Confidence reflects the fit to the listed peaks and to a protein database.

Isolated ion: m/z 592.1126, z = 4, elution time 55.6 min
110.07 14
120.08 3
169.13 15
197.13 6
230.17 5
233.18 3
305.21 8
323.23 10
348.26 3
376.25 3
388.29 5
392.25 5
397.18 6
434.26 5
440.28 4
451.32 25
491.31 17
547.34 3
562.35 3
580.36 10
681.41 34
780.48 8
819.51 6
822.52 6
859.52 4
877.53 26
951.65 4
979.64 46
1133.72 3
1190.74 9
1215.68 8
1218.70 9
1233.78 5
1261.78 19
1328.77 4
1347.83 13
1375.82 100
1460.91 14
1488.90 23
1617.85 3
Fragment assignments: 451.32 (y(1)), 580.36 (y(2)), 681.41 (y(3)), 780.48 (y(4)), 877.53 (y(5)), 434.26 (b(1)), 547.34 (b(2)), 979.64 (b(3)), 1133.72 (b(5)), 1190.74 (b(6)), 1261.78 (b(7)), 1375.82 (b(8)), 1488.90 (b(9)), 562.35 (y(2)-H2O), 859.52 (y(5)-H2O), 1215.68 (y(9)-NH3), 951.65 (a(3)), 1233.78 (a(7)), 1347.83 (a(8)), 1460.91 (a(9)), 169.13 (internal-PV-CO), 197.13 (internal-PV), 397.18 (internal-PGGAN), 305.21 (whole tag)
Sequence: [+304.2071]-ELK[+304.2071]PGGANIPVTEK[+304.2071]
Conf.: 0.99
Molecular formula: C88[13C]21H184N20[15N]6O30; Monoisotopic mass: 2364.4198 Da; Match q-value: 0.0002; Source protein: HECT-type E3 ubiquitin transferase (Hecw2, D4ADD3); Position in protein: 1393-1406; Taxon: Rattus norvegicus

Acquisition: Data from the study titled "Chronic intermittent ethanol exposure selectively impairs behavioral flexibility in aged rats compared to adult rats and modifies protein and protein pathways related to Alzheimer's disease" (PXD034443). Material from Rattus norvegicus was analysed. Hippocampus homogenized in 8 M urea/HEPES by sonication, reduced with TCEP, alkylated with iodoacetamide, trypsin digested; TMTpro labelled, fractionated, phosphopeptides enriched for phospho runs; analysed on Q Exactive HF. Sample details: material: hippocampus; time: aged (70 weeks old at start); tmt mix: ethanol gavage and water gavage rats; fraction: 7. Digestion enzyme: trypsin. The instrument was Q Exactive HF.